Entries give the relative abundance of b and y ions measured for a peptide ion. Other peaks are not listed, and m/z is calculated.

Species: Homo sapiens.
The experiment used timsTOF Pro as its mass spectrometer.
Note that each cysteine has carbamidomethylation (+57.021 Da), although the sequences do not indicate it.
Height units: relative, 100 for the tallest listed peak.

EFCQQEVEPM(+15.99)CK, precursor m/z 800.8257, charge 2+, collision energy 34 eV
277.118 = 50 [b2+]; 307.143 = 52 [y2+];
437.149 = 21 [b3+]; 454.179 = 36 [y3+];
551.232 = 88 [y4+]; 565.208 = 100 [b4+];
680.274 = 63 [y5+]; 693.266 = 52 [b5+];
779.343 = 31 [y6+]; 822.309 = 55 [b6+];
908.385 = 27 [y7+]; 921.377 = 49 [b7+];
1036.444 = 11 [y8+]; 1050.420 = 26 [b8+];
1147.472 = 23 [b9+]; 1164.502 = 14 [y9+]

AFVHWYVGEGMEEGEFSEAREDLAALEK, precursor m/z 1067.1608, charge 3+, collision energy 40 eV
455.240 = 72 [b4+]; 641.319 = 60 [b5+];
903.451 = 24 [b7+]; 960.473 = 50 [b8+];
1055.984 = 91 [y19++]; 1149.016 = 100 [y21++];
1280.081 = 32 [y23++]

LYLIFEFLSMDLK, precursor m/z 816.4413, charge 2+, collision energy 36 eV
277.155 = 56 [b2+]; 375.224 = 100 [y3+];
390.239 = 97 [b3+]; 503.323 = 81 [b4+];
506.264 = 63 [y4+]; 706.380 = 37 [y6+];
779.434 = 34 [b6+]; 853.449 = 34 [y7+];
982.491 = 56 [y8+]; 1129.560 = 53 [y9+];
1242.644 = 37 [y10+]

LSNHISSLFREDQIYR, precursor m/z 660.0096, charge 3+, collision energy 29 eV
338.182 = 26 [y2+]; 452.225 = 54 [b4+];
565.309 = 71 [b5+]; 579.325 = 52 [y4+];
700.352 = 25 [b12++]; 707.360 = 92 [y11++];
763.902 = 53 [y12++]; 764.381 = 79 [b13++];
823.394 = 100 [y6+]; 832.431 = 29 [y13++];
932.969 = 44 [y15++]

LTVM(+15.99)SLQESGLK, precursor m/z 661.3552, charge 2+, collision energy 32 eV
317.218 = 89 [y3+]; 404.250 = 80 [y4+];
461.243 = 60 [b4+]; 533.293 = 49 [y5+];
548.275 = 39 [b5+]; 661.352 = 100 [y6+];
661.359 = 68 [b6+]; 774.436 = 63 [y7+];
861.468 = 26 [y8+]; 918.460 = 80 [b8+];
1008.503 = 49 [y9+]; 1062.514 = 71 [b10+];
1107.571 = 51 [y10+]

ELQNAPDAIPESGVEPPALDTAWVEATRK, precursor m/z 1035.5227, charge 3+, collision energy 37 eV
371.193 = 94 [b3+]; 485.235 = 100 [b4+];
556.273 = 65 [b5+]; 645.346 = 80 [y11++];
777.917 = 42 [y14++]; 889.489 = 28 [y7+];
920.484 = 60 [y17++]; 952.473 = 7 [b9+];
964.000 = 89 [y18++]; 1077.047 = 51 [y20++];
1275.148 = 59 [y24++]; 1310.666 = 52 [y25++]

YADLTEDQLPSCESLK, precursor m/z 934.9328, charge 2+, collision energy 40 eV
235.108 = 4 [b2+]; 260.197 = 2 [y2+];
347.229 = 7 [y3+]; 350.135 = 13 [b3+];
463.219 = 11 [b4+]; 476.271 = 6 [y4+];
564.266 = 12 [b5+]; 636.302 = 5 [y5+];
693.309 = 6 [b6+]; 723.334 = 2 [y6+];
808.336 = 8 [b7+]; 820.387 = 100 [y7+];
933.471 = 9 [y8+]; 936.395 = 4 [b8+];
1049.479 = 8 [b9+]; 1061.530 = 5 [y9+];
1146.531 = 4 [b10+]; 1176.557 = 4 [y10+];
1233.563 = 1 [b11+]; 1305.599 = 3 [y11+];
1393.594 = 1 [b12+]; 1406.647 = 3 [y12+];
1519.731 = 2 [y13+]; 1522.637 = 1 [b13+];
1634.758 = 1 [y14+]

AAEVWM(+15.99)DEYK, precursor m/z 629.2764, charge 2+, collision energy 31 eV
272.124 = 59 [b3+]; 310.176 = 66 [y2+];
371.193 = 67 [b4+]; 439.219 = 45 [y3+];
554.246 = 30 [y4+]; 557.272 = 100 [b5+];
701.281 = 47 [y5+]; 704.307 = 38 [b6+];
887.360 = 15 [y6+]; 948.377 = 43 [b8+];
986.429 = 45 [y7+]; 1115.471 = 56 [y8+];
1186.509 = 28 [y9+]